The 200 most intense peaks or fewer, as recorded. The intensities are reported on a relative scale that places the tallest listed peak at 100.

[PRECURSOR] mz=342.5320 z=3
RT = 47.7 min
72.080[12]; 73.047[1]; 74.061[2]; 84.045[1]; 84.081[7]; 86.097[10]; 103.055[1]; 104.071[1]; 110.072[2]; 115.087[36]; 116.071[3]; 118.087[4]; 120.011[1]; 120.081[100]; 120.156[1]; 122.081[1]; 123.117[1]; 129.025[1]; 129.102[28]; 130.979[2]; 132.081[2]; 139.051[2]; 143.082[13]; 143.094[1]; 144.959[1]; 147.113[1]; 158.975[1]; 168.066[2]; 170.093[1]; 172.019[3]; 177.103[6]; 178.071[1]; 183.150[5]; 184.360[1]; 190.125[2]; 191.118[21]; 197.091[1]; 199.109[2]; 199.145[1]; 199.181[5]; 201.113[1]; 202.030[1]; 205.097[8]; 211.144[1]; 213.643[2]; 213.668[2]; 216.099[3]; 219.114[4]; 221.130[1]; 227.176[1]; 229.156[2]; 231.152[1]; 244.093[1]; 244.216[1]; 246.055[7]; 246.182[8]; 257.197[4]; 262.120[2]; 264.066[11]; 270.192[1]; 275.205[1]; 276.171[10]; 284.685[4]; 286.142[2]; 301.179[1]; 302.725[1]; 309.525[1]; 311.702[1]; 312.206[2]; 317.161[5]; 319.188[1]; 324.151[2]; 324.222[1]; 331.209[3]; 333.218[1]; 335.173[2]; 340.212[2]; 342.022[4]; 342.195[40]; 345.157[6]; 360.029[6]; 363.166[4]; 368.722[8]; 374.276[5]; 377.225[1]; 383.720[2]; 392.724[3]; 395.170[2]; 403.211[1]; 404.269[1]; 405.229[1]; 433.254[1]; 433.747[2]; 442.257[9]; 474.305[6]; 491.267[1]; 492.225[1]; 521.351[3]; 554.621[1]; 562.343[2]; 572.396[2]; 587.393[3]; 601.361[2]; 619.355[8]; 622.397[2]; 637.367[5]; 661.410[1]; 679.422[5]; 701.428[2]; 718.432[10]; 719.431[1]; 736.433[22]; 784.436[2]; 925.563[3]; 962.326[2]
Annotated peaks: Imm-F at 120.081, a2 at 115.087, y7 at 736.433, int AF-28 at 191.118, b2 at 143.082, Imm-V at 72.080, int FK at 276.171, y7-18 at 718.432, y8^2+ at 442.257, y2 at 246.182, int FG at 205.097, y7^2+ at 368.722, Imm-K-17 at 84.081, int FG-28 at 177.103, y6 at 679.422, y3 at 374.276, int FGGT at 363.166, int KK at 257.197, y1 at 118.087, int AF at 219.114, y4 at 521.351, int GGT at 216.099, y6-18^2+ at 331.209, y6^2+ at 340.212, y5 at 622.397, int FGG at 262.120, Imm-T at 74.061, y8-17^2+ at 433.747, y2-17 at 229.156, int FKK at 404.269, y8-18^2+ at 433.254, y6-18 at 661.410, y5^2+ at 311.702, y7-18 M+1 at 719.431
Assignment: AAFGGTFKKV 0.99
PTMs: none
Elemental formula: C49H76N12O12
Precursor error: +3.5 ppm
Backbone bonds with an ion: 8 of 9
Organism: Homo sapiens
Measured neutral mass: 1024.574 Da
Order taken from the database: none

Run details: The origin of the sample is Homo sapiens. Experimental condition: extract: MHC class I immunoprecipitated peptides. Note that the peptides were measured with no protease digestion. Instrument | orbitrap.